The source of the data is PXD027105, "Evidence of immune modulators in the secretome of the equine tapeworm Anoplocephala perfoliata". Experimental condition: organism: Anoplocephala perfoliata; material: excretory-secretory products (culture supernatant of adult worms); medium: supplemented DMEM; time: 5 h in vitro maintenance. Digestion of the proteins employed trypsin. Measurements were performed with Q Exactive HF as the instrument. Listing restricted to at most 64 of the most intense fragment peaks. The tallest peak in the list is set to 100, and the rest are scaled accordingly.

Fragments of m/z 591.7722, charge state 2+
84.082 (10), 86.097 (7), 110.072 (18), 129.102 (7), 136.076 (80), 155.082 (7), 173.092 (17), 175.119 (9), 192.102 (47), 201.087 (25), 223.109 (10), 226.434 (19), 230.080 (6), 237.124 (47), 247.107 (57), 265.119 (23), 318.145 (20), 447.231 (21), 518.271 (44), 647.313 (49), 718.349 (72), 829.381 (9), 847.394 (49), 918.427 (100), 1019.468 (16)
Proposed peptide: YTAEAEAGNTR, confident, 99%
Modified residues: none
Formula: C48H75N15O20
Calculated monoisotopic mass: 1181.5313 Da
Precursor mass error: -1.2 ppm
Cleavages seen: 7 of 10
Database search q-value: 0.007
Neutral mass: 1181.530 Da
Cleavage: one end was not made by the enzyme
Residues whose order the peaks leave open: Y1-T2, G8-T10
Ion assignments:
84.082 10 n/a
86.097 7 n/a
110.072 18 n/a
129.102 7 n/a
136.076 80 Y immonium
155.082 7 TA-18 internal
173.092 17 TA internal
175.119 9 y_1
192.102 47 n/a
201.087 25 AE internal
223.109 10 n/a
226.434 19 n/a
230.080 6 n/a
237.124 47 a_2
247.107 57 b_2-18
265.119 23 b_2
318.145 20 b_3-18
447.231 21 y_4
518.271 44 y_5
647.313 49 y_6
718.349 72 y_7
829.381 9 y_8-18
847.394 49 y_8
918.427 100 y_9
1019.468 16 n/a